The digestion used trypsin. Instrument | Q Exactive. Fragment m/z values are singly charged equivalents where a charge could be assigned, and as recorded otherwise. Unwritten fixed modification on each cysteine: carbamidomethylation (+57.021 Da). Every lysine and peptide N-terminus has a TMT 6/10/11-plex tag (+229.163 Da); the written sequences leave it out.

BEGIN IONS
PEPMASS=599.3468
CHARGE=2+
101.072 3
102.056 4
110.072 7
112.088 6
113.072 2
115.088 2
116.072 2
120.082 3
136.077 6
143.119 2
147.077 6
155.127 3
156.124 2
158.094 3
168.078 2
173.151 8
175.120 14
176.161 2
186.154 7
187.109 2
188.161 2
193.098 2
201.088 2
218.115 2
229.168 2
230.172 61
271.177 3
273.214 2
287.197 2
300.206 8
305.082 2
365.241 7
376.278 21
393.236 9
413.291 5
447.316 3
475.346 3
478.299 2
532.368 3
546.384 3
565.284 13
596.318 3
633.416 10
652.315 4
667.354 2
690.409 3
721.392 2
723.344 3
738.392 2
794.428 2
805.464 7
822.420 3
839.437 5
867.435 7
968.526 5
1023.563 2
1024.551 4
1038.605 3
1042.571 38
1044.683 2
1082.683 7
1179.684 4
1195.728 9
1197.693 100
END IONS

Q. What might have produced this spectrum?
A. YGDTGVK (confidence 98%)

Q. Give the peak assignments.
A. 376.278: y1 | 475.346: y2 | 532.368: y3 | 633.416: y4 | 805.464: y6 | 393.236: b1 | 565.284: b3 | 822.420: b6 | 365.241: a1 | 794.428: a6 | 1197.693: precursor | 136.077: imm Y | 230.172: intact tag